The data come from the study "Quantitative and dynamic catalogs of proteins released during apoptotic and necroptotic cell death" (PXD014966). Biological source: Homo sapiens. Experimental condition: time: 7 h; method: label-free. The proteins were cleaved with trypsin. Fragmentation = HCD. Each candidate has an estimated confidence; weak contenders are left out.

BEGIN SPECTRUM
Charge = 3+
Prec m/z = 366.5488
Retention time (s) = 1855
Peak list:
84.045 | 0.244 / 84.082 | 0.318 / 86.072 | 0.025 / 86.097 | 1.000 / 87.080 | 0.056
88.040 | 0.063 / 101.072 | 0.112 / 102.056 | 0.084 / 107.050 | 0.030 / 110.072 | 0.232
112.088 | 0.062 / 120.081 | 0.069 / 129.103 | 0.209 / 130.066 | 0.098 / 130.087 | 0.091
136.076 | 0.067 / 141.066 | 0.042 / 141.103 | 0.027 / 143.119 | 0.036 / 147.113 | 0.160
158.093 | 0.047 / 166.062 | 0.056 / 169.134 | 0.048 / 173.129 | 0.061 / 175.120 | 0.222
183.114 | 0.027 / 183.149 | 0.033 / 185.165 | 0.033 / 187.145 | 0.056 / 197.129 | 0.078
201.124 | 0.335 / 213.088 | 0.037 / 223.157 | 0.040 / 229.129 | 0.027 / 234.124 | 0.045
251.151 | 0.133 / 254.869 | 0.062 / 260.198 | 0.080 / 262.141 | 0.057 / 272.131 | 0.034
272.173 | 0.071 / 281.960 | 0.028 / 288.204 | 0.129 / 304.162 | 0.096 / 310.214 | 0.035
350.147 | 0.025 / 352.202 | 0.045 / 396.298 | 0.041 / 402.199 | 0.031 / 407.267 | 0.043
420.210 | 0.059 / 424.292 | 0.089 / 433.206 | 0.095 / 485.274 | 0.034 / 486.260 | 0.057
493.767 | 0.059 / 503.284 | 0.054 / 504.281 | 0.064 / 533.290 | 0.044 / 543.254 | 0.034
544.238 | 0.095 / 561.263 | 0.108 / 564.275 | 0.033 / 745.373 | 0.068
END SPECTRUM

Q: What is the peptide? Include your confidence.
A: {"KVPVIQEER": 0.99}

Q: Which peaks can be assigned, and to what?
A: 175.12 y1, 304.16 y2, 433.21 y3, 561.26 y4, 485.27 y8 2+, 424.29 b4, 158.09 y1-NH3, 543.25 y4-H2O, 544.24 y4-NH3, 272.13 y4-H2O 2+, 407.27 b4-NH3, 396.30 a4, 310.21 internal PVI, 84.05 E-H2O immonium, 84.08 K-NH3 immonium, 86.10 L/I immonium, 101.07 Q immonium, 102.06 E immonium, 112.09 R-NH3 immonium